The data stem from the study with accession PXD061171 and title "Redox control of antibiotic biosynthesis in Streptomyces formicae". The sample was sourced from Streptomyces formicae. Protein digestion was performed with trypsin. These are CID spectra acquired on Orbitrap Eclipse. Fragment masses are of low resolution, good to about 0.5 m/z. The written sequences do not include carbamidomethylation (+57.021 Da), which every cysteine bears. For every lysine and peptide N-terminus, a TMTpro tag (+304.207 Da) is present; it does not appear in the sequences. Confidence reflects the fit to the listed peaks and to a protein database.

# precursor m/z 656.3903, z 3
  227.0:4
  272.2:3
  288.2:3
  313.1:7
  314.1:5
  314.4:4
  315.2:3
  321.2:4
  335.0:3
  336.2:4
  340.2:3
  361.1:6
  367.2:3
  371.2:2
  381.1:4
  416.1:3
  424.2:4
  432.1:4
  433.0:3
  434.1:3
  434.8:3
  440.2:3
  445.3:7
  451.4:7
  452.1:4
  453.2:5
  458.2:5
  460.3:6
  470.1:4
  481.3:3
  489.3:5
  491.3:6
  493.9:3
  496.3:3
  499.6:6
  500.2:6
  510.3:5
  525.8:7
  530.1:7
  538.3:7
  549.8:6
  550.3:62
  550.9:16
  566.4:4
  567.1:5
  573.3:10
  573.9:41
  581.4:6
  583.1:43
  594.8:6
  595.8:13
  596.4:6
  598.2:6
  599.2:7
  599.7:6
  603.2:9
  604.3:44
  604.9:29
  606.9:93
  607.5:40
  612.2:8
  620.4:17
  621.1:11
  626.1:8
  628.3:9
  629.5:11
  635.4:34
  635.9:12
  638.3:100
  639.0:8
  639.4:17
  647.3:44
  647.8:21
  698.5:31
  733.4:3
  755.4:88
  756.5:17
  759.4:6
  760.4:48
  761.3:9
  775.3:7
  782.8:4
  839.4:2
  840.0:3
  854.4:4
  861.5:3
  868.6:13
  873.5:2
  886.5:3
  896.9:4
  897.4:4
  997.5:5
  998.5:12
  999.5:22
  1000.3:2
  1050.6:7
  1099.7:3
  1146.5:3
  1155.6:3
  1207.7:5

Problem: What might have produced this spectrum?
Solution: {"AGDVIPEILGPVVDLR": 0.98}

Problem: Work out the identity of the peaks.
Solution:
ion	m/z
y2	288.2
y6	698.5
y7	755.4
y8	868.6
y8++	434.8
y11	1207.7
y11++	604.3
b4	647.3
b5	760.4
b8	1099.7
b8++	550.3
b9++	606.9
b10++	635.4
b4-H2O	629.5
y7 isotope	756.5
b5 isotope	761.3